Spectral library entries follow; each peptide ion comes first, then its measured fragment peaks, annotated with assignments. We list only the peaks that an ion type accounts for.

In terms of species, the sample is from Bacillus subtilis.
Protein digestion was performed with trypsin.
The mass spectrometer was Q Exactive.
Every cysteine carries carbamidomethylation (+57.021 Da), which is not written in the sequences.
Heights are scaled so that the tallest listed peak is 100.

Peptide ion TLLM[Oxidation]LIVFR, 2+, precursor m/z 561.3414
120.0811 7 imm F
175.1183 7 y1
187.1436 100 a2
215.1385 65 b2
261.1280 16 internal LM[Oxidation]
322.1841 8 y2
328.2251 5 b3
421.2530 24 y3
534.3378 35 y4
647.4222 54 y5
730.4590 28 y6-CH4SO
794.4537 24 y6
843.5364 50 y7-CH4SO
Confidence in the match: 0.99